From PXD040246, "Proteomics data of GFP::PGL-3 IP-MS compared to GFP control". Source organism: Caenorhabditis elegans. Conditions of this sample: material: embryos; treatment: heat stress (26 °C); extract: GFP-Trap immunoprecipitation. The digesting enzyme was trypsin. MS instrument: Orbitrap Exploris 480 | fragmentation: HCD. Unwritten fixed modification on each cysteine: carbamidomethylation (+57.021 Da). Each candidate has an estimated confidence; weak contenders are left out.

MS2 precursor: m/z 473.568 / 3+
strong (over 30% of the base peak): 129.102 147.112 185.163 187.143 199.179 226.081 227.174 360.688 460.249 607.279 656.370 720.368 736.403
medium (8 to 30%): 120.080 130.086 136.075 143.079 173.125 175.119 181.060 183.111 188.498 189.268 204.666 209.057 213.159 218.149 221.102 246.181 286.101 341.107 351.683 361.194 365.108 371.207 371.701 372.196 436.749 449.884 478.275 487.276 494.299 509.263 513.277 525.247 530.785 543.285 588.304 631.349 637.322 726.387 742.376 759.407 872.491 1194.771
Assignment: ENDSTLQHYLAK
Confidence: 0.99
Alternative assignments: none
Modifications: none | Calculated monoisotopic mass: 1417.6838 Da | Cleavages seen: 9 of 11 | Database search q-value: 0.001 | Organism: Caenorhabditis elegans | Observed mass: 1417.682 Da | Order taken from the database: E1-N2, Y9-L10
Fragment matches: y1-H2O at 129.102, y1-NH3 at 130.086, Imm-Y at 136.075, y1 at 147.112, y2 at 218.149, b2-H2O at 226.081, b3-H2O at 341.107, y6-NH3++ at 371.701, y7++ at 436.749, y8-H2O++ at 478.275, y8++ at 487.276, y4 at 494.299, y9++ at 530.785, y10++ at 588.304, y5 at 631.349, y6-NH3 at 742.376, y6 at 759.407, y7 at 872.491